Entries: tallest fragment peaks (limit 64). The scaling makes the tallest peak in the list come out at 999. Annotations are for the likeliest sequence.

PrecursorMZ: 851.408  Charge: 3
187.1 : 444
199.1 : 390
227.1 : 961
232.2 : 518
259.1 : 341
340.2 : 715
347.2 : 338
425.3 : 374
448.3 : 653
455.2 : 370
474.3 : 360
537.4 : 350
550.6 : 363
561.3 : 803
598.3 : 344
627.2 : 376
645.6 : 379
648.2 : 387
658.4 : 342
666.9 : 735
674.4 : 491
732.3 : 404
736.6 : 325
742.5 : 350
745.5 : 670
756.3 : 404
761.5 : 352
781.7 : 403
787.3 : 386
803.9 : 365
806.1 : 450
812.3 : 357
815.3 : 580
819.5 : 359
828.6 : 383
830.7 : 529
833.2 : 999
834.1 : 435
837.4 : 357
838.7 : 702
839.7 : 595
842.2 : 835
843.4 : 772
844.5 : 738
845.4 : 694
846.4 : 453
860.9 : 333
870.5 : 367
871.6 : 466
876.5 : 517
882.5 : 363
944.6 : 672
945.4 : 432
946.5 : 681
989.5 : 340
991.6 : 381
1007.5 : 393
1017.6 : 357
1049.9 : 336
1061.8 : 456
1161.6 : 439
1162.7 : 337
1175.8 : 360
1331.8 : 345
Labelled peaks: {"y2": 232.2, "y3": 347.2, "y4": 448.3, "y5": 561.3, "y6": 674.4, "y7": 745.5, "y8": 844.5, "y11": 1161.6, "y13": 1331.8, "y16^2+": 803.9, "b9": 946.5, "b2-H2O": 259.1, "y11 isotope": 1162.7}
Candidates, best first: {"EM(+15.99)LSPTSAIAGM(+15.99)GLDSDVALITDGR": "very strong"}
Matched intensity: 22%
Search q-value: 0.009
Taxon: Ruminiclostridium cellulolyticum
Order not fixed by the main ion series: E1-I9, A10-M12, G13-L14, D15-D17, G24-R25

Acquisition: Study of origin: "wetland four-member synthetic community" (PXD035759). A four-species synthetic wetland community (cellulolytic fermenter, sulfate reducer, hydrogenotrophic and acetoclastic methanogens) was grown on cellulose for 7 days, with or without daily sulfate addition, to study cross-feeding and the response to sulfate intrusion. Conditions of this sample: organism: Ruminiclostridium cellulolyticum + Desulfovibrio vulgaris + Methanospirillum hungatei + Methanosaeta concilii; strain: H10 + Hildenborough + JF-1 + GP6; material: cells (quad-culture cell pellet); medium: modified VM medium with 10 g/L cellulose. The protease used was trypsin. Fragmentation: HCD; instrument: LTQ Orbitrap Elite. Low-resolution MS/MS; allow 0.5 m/z on fragment masses.